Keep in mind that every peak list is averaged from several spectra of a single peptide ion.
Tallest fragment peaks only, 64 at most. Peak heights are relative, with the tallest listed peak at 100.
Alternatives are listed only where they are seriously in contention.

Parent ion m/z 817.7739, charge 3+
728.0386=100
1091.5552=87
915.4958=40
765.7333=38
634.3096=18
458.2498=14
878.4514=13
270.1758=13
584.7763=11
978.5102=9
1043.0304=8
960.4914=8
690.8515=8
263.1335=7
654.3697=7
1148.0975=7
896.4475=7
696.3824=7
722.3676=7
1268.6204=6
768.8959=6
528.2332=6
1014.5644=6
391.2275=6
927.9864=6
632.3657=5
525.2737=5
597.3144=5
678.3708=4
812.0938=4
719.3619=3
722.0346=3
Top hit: GVLPETVGEGTHFLVPWLQKPF (99%)
Modified residues: none
Chemical formula: C118H175N27O30
Calculated monoisotopic mass: 2450.2998 Da
Explained intensity: 83%
Order taken from the database: G1-V2, G8-L14, P16-W17, L18-Q19, P21-F22
Marked peaks: y2 263.13; b3 270.18; y3 391.23; y7++ 458.25; PWLQ internal 525.27; b6 597.31; y5 632.37; b7-H2O 678.37; b7 696.38; b14++ 719.36; y19+++ 728.04; y20+++ 765.73; b15++ 768.90; prec-NH3+++ 812.09; y15++ 878.45; y7 915.50; y16++ 927.99; y17++ 978.51; y8 1014.56; y18++ 1043.03; y19++ 1091.56; y20++ 1148.10

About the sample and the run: The material is from Zea mays. The experiment used CID for fragmentation.